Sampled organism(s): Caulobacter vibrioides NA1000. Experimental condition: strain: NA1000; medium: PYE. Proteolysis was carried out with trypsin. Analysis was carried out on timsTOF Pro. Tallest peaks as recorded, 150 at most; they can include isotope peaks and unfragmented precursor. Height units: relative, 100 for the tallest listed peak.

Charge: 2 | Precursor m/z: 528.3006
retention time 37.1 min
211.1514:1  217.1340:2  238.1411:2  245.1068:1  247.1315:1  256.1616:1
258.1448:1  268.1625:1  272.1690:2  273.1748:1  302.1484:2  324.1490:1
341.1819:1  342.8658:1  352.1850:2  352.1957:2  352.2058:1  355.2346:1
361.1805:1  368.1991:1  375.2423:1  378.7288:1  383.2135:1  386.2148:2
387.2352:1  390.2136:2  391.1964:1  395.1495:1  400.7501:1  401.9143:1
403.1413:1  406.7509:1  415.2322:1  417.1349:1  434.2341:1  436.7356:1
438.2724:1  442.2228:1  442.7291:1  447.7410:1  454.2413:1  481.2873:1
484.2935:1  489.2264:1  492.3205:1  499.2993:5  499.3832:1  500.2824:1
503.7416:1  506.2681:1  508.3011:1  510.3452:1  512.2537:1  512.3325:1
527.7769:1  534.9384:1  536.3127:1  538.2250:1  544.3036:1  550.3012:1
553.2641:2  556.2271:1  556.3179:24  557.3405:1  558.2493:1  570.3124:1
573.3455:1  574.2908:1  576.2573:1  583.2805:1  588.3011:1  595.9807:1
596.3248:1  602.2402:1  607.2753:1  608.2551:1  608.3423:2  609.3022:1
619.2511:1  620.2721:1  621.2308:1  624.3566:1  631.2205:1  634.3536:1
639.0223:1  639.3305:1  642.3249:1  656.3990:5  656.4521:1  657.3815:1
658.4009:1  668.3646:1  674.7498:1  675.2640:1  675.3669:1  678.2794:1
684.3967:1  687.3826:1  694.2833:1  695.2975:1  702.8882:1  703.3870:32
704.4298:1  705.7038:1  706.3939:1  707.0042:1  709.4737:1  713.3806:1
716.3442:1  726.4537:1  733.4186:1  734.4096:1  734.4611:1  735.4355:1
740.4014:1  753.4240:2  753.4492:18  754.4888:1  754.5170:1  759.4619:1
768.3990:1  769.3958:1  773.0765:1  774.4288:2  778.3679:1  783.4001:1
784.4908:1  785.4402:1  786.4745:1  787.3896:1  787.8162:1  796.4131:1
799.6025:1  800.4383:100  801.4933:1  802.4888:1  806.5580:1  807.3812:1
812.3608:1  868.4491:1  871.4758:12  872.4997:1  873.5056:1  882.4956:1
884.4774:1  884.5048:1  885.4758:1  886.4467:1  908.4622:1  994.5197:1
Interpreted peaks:
y7	800.44
y6	703.39
y5	556.32
y8	871.48
y4	499.30
y3	386.21
y2	272.17
y6^2	352.20
internal-PFG	302.15
internal-PFGL	415.23
y2 13C	273.17
y4-H2O	481.29
b5	500.28
b3	256.16
Best hit: ALAPFGLNPR
Chance of being right: 99%
PTMs: none; Calculated monoisotopic mass: 1054.5924 Da; Error: -5.4 ppm; Intensity explained: 58%; Source protein: Oligoendopeptidase F (CCNA_03422, A0A0H3CEW3); Taxon: Caulobacter vibrioides; Precursor neutral mass: 1054.587 Da; Specificity: one end was not made by the enzyme